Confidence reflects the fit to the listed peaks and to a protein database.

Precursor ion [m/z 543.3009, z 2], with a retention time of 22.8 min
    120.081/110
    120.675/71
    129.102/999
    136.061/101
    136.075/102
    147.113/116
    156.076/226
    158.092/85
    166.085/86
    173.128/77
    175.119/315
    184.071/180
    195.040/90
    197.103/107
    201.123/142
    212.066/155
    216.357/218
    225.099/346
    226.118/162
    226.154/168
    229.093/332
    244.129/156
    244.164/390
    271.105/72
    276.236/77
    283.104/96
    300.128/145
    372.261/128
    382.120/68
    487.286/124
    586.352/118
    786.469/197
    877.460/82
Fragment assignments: 147.113 [y1 +K], 244.164 [y2 +P], 372.261 [y3 +K], 487.286 [y4 +D], 586.352 [y5 +V], 786.469 [y7 +SI], 229.093 [b2 +NN], 300.128 [b3 +A], 129.102 [y1-H2O], 226.154 [y2-H2O], 212.066 [b2-NH3], 283.104 [b3-NH3]
Call: NNASIVDKPK [0.99]
Mods: none
Calculated mass: 1084.5877 Da
Precursor mass error: -0.4 ppm
Share of listed intensity explained: 51%
Backbone bonds with an ion: 7 of 9
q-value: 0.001
Observed mass: 1084.587 Da
Stretches of unproven order: S4-I5

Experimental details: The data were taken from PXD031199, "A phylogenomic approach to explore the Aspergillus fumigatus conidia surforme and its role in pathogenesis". Sample details: material: conidial surface peptides (trypsin shaving); medium: potato dextrose agar. Protease: trypsin. Data acquired on Q Exactive HF.